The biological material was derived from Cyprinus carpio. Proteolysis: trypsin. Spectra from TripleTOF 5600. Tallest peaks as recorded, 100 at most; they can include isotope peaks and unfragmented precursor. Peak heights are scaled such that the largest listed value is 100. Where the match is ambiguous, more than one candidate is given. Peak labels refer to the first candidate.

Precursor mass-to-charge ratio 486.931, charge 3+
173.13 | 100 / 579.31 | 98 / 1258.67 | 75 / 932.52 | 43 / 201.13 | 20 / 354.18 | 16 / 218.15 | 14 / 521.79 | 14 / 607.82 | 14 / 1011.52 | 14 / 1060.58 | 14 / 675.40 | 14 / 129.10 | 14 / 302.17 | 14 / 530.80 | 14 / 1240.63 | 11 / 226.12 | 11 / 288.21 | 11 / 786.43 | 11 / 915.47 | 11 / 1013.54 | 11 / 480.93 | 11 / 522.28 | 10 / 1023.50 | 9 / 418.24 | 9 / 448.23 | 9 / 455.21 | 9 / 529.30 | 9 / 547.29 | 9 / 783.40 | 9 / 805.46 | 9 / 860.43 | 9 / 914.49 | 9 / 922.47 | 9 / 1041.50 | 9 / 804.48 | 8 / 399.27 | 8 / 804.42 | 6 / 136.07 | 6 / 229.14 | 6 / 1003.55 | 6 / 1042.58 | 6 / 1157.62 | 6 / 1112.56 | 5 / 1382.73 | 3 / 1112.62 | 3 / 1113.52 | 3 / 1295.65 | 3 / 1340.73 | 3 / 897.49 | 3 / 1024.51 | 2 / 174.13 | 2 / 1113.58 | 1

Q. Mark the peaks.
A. 173.13 [a(2)], 174.13 [a(2) iso1], 201.13 [b(2)], 218.15 [y(2)], 226.12 [internal PQ], 302.17 [b(3)], 448.23 [b(8)-17^2+], 480.93 [prec-18^3+], 522.28 [y(9)-17^2+], 529.30 [y(5)-18], 579.31 [y(10)^2+], 675.40 [y(6)], 786.43 [y(7)-18], 914.49 [y(8)-18], 915.47 [y(8)-17], 932.52 [y(8)], 1023.50 [b(9)-18], 1024.51 [b(9)-17], 1042.58 [y(9)-18], 1060.58 [y(9)], 1157.62 [y(10)], 1240.63 [y(11)-18], 1258.67 [y(11)], 1295.65 [b(12)-17]

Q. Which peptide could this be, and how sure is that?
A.
* SITPQQEKESIAK - confident